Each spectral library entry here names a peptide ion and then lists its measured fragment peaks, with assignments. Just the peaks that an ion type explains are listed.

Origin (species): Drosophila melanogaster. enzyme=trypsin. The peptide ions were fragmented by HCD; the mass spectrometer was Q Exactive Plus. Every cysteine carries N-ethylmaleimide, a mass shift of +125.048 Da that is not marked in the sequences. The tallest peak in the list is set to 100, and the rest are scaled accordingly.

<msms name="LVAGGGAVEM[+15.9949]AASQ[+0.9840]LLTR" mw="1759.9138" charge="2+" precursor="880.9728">
<mass_to_charge>1136.566 185.165 1235.633 213.160 526.299 1007.523 718.410 774.893 789.447 175.119 276.167 1548.773 860.487 837.447 1072.565 389.251 502.336 739.368 1477.740 1363.702 1171.641 625.370 228.134 1421.715 1420.718 243.109 284.197 498.303 1306.672 1484.774 943.524 742.892</mass_to_charge>
<RelativeIntensity>100.0 66.2 59.8 54.1 44.5 44.1 43.6 43.3 42.6 42.2 38.7 37.8 35.7 33.2 30.8 28.5 27.3 24.4 22.2 19.1 18.4 17.8 16.5 16.2 14.9 14.6 14.3 13.8 13.8 13.8 11.3 11.1</RelativeIntensity>
<ion>"y10" "a2" "y11" "b2" "b7" "y9" "y6" "y16++" "y7" "y1" "y2" "y16" "y8" "b10-CH4SO" "y10-CH4SO" "y3" "y4" "y15++" "y15" "y13" "y11-CH4SO" "b8" "internal-VAG" "y14 M+1" "y14" "internal-AGGG" "b3" "a7" "y12" "y16-CH4SO" "y9-CH4SO" "y16-CH4SO++"</ion>
</msms>
Confidence: 0.85

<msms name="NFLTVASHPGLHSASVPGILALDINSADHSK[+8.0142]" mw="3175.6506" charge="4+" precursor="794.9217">
<mass_to_charge>234.124 994.468 262.119 1107.553 1178.591 375.203 779.921 943.501 766.357 886.959 879.441 1558.833 934.827 1291.676 809.921 972.520 868.122 800.915 901.143 652.314 458.240 379.219 1000.546 554.281 268.165 476.252 844.778 1000.044 769.747 1035.563 381.250 452.287 1154.116 934.496 646.343 1618.834 589.799 1149.620 878.448 494.245 557.309 242.160 228.135 440.226 760.391 357.193 300.155 844.448 977.450</mass_to_charge>
<RelativeIntensity>100.0 80.3 65.2 58.3 58.0 56.6 55.2 54.8 54.8 44.1 41.9 40.4 32.7 25.9 24.7 23.6 22.2 22.0 21.8 21.3 18.3 17.9 17.7 15.0 14.6 14.5 13.6 12.7 12.1 12.0 11.4 11.0 10.9 10.4 10.2 10.2 10.0 8.9 8.2 8.0 7.9 7.3 6.5 6.5 6.4 6.3 6.3 6.2 6.1</RelativeIntensity>
<ion>"a2" "y9" "b2" "y10" "y11" "b3" "y15++" "b19++" "y7" "b18++" "y8" "y15" "y28+++" "y12" "b16++" "y29+++" "y26+++" "b16-H2O++" "y27+++" "y6" "b4-H2O" "y3" "b20++ M+1" "y10++" "internal-PGL" "b4" "y25+++ M+1" "b20++" "y23+++" "b21++" "internal-PGIL" "internal-PGILA" "y23++" "b19-H2O++" "y12++" "b16" "y11++" "b23++" "b18-NH3++" "y4" "b5-H2O" "y2" "internal-IN" "y8++" "b15++" "b3-H2O" "internal-ALD" "y25+++" "y9-NH3"</ion>
</msms>
Confidence: 0.99

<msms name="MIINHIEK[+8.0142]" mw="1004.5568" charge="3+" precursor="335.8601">
<mass_to_charge>86.097 104.053 217.137 648.356 381.224 199.181 155.127 137.117 365.194 437.766 534.313 372.710 761.440 110.072 397.254 252.110 324.682 266.159 284.170 227.176 478.279 251.150 245.132 267.660 372.218 84.045 494.237 228.134 631.331 102.055 223.156 429.252 630.341 87.056 380.193 744.419</mass_to_charge>
<RelativeIntensity>100.0 63.5 42.8 24.0 23.7 19.9 17.9 14.9 13.9 12.4 9.2 9.0 8.4 7.7 7.1 6.8 6.5 5.3 4.6 4.6 4.3 3.9 3.5 3.0 3.0 3.0 2.8 2.7 2.7 1.9 1.9 1.6 1.3 1.2 1.2 1.0</RelativeIntensity>
<ion>"L/I immonium" "M immonium" "a2" "y5" "y6++" "internal-II-CO" "y1" "y1-H2O" "internal-INH" "y7++" "y4" "y6-NH3++" "y6" "H immonium" "y3" "internal-NH" "y5++" "y2-H2O" "y2" "internal-II" "internal-IINH" "internal-HI" "b2" "y4++" "y6-H2O++" "E-H2O immonium" "internal-NHIE" "internal-IN" "y5-NH3" "E immonium" "internal-HI-CO" "y7-NH3++" "y5-H2O" "N immonium" "internal-HIE" "y6-NH3"</ion>
</msms>
Confidence: 0.99

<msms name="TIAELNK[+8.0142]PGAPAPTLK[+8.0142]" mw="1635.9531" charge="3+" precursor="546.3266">
<mass_to_charge>187.144 711.919 859.513 215.139 137.117 201.087 251.160 611.880 634.402 676.400 466.312 428.215 314.171 555.337 703.409 228.135 155.127 286.176 762.463 173.092 268.211 364.243 995.623 667.396 498.311 185.128 1109.664 157.134 200.139 702.913 768.460 430.261 841.504 317.705 448.302</mass_to_charge>
<RelativeIntensity>100.0 57.9 42.7 21.8 11.0 8.7 7.7 7.3 7.0 6.6 6.3 4.3 4.1 3.4 3.4 3.4 3.2 3.1 2.8 2.8 2.7 2.4 2.3 2.2 2.1 2.0 2.0 2.0 1.9 1.8 1.5 1.3 1.2 1.2 1.1</RelativeIntensity>
<ion>"a2" "y14++" "y9" "b2" "y1-H2O" "internal-AE" "internal-NK[+8.0142]" "y12++" "y6" "y13++" "y4" "internal-AELN" "internal-IAE" "y11++" "y14-NH3++" "internal-LN" "y1" "b3" "y8" "internal-AE-CO" "y2" "internal-LNK[+8.0142]" "y10" "y13-H2O++" "y10++" "internal-IA" "y11" "internal-IA-CO" "internal-LN-CO" "y14-H2O++" "y15++" "y9++" "y9-H2O" "y6++" "y4-H2O"</ion>
</msms>
Confidence: 0.99

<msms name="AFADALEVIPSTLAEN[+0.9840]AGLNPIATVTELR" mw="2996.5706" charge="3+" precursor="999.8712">
<mass_to_charge>1113.627 817.410 930.494 1283.735 789.451 718.344 1034.554 718.413 518.296 589.299 288.203 500.296 1226.701 599.305 617.365 1469.805 1091.093 1354.773 476.215 1669.888 1026.042 405.177 902.534 799.399 1598.833 557.319 219.113 228.135 1025.552 561.305 211.144 470.262 417.246 912.488 413.240 399.226 342.203 286.140 282.181 1215.616 325.189 1197.626 583.349 981.573 334.141 268.130 314.172 1082.592</mass_to_charge>
<RelativeIntensity>100.0 83.9 54.6 43.1 39.0 36.5 36.5 30.8 25.9 25.8 20.7 19.7 19.0 18.3 14.8 13.4 13.3 12.6 12.6 10.6 10.6 10.2 9.8 9.6 8.7 8.6 8.4 7.9 7.4 7.2 7.1 7.0 6.7 6.6 6.2 5.6 5.4 5.3 5.3 5.1 5.0 4.8 4.7 4.6 4.3 4.3 4.3 4.3</RelativeIntensity>
<ion>"y10" "b8" "b9" "y12" "y7" "b7" "y20++" "y6" "y4" "b6" "y2" "y9++" "y11" "internal-PSTLAE" "y5" "y14" "y21++" "y13" "b5" "y16" "y20-NH3++" "b4" "y8" "b8-H2O" "y15" "y10++" "b2" "internal-LN" "y20-H2O++" "a6" "internal-IP" "internal-PSTLA" "y3" "b9-H2O" "internal-ALEV" "internal-IPST" "internal-LEV" "internal-PST" "internal-PIA" "b12" "internal-LNP" "b12-H2O" "internal-PIATVT" "y9-H2O" "internal-FAD" "internal-PST-H2O" "internal-ALE" "y21-NH3++"</ion>
</msms>
Confidence: 0.98

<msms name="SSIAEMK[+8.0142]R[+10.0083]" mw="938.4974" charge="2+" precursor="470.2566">
<mass_to_charge>86.097 652.357 383.224 581.320 270.145 175.072 185.128 765.441 426.740 147.077 201.124 326.682 452.277 461.253 288.156 84.045 102.056 173.129 321.237 359.193 201.087 417.735 157.061</mass_to_charge>
<RelativeIntensity>100.0 62.7 30.7 22.5 20.1 17.6 17.4 15.5 14.4 14.1 12.0 11.1 10.3 10.2 7.9 7.6 7.0 5.5 3.4 3.1 2.0 1.9 1.9</RelativeIntensity>
<ion>"L/I immonium" "y5" "y6++" "y4" "b3-H2O" "b2" "y1" "y6" "y7++" "a2" "internal-SI" "y5++" "y3" "prec-H2O++" "b3" "E-H2O immonium" "E immonium" "internal-SI-CO" "y2" "b4" "internal-AE" "y7-H2O++" "b2-H2O"</ion>
</msms>
Confidence: 0.99